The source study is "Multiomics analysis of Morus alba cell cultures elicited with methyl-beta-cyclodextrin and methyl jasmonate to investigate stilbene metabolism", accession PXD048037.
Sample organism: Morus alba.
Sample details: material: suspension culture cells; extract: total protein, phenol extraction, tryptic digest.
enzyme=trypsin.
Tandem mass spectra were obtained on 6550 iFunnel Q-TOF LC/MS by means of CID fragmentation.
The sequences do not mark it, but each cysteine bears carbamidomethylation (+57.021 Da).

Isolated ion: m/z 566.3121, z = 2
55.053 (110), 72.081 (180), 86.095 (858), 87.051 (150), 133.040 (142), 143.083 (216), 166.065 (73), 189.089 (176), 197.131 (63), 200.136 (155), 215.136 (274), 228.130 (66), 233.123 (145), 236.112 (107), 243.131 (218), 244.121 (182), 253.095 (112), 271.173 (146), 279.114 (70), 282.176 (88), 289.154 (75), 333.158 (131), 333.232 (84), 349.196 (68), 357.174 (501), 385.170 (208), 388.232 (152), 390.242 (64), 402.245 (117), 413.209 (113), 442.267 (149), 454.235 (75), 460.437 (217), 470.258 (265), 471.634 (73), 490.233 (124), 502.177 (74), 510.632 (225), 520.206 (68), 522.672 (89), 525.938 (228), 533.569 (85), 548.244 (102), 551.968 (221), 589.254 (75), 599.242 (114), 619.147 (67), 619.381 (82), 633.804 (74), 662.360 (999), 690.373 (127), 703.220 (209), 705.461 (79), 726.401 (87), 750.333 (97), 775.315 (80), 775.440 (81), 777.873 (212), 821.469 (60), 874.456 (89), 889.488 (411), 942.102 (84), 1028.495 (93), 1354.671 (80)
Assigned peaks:
- y3, 402.25
- y5, 662.36
- y6, 775.44
- y6 2+, 388.23
- y7, 889.49
- b2, 243.13
- b3, 357.17
- b4, 470.26
- a2, 215.14
- a4, 442.27
- immonium L/I, 86.10
Match: LENLPYLNR, 90%
Modified residues: none | Calculated monoisotopic mass: 1130.6084 Da | Cleavages seen: 4 of 8 | From protein: U2 small nuclear ribonucleoprotein A (L484_004697, W9S9M5) | Residues: 57-65 | Precursor neutral mass: 1130.610 Da | Order not shown by the fragments: L1-E2, P5-Y6, L7-R9